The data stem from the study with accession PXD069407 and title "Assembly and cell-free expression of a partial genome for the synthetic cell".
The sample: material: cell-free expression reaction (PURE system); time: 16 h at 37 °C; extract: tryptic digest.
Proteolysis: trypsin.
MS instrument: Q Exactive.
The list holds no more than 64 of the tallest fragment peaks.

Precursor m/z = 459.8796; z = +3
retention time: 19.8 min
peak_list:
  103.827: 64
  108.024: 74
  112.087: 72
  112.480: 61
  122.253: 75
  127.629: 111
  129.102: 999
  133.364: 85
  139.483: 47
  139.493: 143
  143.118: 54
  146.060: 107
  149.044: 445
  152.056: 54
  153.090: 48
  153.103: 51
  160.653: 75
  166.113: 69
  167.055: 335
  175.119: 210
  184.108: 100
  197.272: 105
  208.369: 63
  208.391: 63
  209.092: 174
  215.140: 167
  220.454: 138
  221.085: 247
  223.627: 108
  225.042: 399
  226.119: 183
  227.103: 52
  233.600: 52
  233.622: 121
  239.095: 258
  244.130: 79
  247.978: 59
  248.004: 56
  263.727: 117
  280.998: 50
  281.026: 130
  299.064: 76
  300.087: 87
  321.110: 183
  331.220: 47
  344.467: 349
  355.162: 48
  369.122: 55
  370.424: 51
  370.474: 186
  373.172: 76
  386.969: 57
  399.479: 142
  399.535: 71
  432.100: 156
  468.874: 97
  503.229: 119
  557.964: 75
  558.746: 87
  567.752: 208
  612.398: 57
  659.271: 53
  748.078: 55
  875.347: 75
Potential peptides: {"DKEISEDDDRR": "confident"}
Elemental formula: C53H88N18O25
Theoretical neutral mass: 1376.6168 Da
Error: +0.1 ppm
Explained intensity: 18%
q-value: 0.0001
Residues the ladder does not order: D1-K2, I4-D8
Assigned peaks: imm(R-NH3) 112.087, y2^2+ 166.113, y1 175.119, y3^2+ 223.627, b2-H2O 226.119, b2-NH3 227.103, b2 244.130, y2 331.220, b3-H2O 355.162, b3 373.172, y8^2+ 503.229, y9-H2O^2+ 558.746, y9^2+ 567.752, y5-NH3 659.271, y7-NH3 875.347